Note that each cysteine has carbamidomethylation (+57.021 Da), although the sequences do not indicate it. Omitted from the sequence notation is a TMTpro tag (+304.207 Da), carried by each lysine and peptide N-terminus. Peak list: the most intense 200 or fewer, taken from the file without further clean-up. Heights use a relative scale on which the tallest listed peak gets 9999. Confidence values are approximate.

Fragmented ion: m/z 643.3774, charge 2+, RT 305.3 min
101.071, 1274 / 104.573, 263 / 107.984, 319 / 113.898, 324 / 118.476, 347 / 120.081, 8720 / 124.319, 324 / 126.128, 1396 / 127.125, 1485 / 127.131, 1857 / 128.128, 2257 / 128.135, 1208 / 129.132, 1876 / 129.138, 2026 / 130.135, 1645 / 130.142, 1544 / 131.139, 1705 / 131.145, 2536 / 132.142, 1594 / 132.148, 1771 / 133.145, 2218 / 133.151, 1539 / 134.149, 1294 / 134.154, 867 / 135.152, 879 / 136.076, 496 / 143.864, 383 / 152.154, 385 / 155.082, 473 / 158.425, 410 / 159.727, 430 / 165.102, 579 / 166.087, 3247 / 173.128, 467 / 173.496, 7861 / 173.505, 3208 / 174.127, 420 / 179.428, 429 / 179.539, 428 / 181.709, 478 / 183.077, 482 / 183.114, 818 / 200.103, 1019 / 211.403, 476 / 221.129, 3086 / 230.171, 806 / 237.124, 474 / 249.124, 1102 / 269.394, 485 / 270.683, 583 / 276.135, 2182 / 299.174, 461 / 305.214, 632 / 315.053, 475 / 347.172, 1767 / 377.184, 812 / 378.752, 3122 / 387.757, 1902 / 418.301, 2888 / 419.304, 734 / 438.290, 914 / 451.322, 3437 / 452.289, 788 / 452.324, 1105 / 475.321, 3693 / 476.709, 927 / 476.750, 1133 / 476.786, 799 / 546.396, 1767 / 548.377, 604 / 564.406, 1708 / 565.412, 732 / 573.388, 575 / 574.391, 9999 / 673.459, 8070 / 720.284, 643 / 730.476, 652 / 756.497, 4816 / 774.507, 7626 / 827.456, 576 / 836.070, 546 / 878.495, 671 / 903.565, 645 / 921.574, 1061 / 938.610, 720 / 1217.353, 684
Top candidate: LGVVTFQAF - confident
Mods: only the fixed ones
Elemental formula: C56[13C]7H97N11[15N]2O15
Calculated monoisotopic mass: 1284.7403 Da
Mass error: -0.0 ppm
Intensity explained: 68%
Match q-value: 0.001
Source protein: Alpha-actinin-1 (Actn1, Q7TPR4)
Residues: 804-812
Protein's organism: Mus musculus
Observed mass: 1284.740 Da
Fragment annotation:
  166.087 y1
  237.124 y2
  418.301 b1
  475.321 b2
  574.391 b3
  673.459 b4
  774.507 b5
  921.574 b6
  347.172 y3-H2O
  756.497 b5-H2O
  903.565 b6-H2O
  546.396 a3
  200.103 internal QA
  221.129 internal TF-CO
  249.124 internal TF
  276.135 internal FQ
  377.184 internal TFQ
  101.071 imm(Q)
  120.081 imm(F)
  305.214 intact tag
  126.128 tag reporter
  127.125 tag reporter
  127.131 tag reporter
  128.128 tag reporter
  128.135 tag reporter
  129.132 tag reporter
  129.138 tag reporter
  130.135 tag reporter
  130.142 tag reporter
  131.139 tag reporter
  131.145 tag reporter
  132.142 tag reporter
  132.148 tag reporter
  133.145 tag reporter
  133.151 tag reporter
  134.149 tag reporter
  134.154 tag reporter
  135.152 tag reporter
  419.304 b1+i

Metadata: Source organism: Mus musculus. The peptides result from digestion with trypsin. Which instrument and fragmentation? Orbitrap Fusion and HCD.